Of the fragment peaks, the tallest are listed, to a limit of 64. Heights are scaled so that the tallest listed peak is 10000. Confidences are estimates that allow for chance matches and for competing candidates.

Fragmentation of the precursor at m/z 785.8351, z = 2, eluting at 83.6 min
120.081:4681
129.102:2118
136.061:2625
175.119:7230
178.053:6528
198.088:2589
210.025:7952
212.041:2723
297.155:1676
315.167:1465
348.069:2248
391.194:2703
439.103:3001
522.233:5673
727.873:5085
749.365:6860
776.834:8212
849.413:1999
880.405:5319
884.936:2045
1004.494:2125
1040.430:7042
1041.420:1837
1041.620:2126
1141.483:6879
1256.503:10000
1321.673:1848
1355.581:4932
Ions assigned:
y1 +R 175.12
y3 +TD 391.19
y4 +M 522.23
y6 +NL 749.37
y7 +M 880.41
y8 +C[Carbamidomethyl] 1040.43
y9 +T 1141.48
y10 +D 1256.50
y11 +V 1355.58
b3 +QSV 315.17
b2-H2O 198.09
b3-H2O 297.16
parent-H2O²⁺ 776.83
Peptide call: QSVDTC[Carbamidomethyl]MNLMTDR, 99%
Modifications: carbamidomethylation on C6
Elemental formula: C60H103N19O24S3
Mass error: -1.8 ppm
Explained intensity: 59%
Bond coverage: 9 of 12
From protein: CBS domain-containing protein (PA0250, Q9I6N9)
Species: Pseudomonas aeruginosa

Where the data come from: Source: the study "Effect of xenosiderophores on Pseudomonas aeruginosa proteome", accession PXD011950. The sample analysed here came from Pseudomonas aeruginosa PAO1. Sample conditions: strain: PAO1; material: cell lysate; medium: iron-starvation medium. Enzymatic digestion was performed using trypsin. Analysis was carried out on Q Exactive.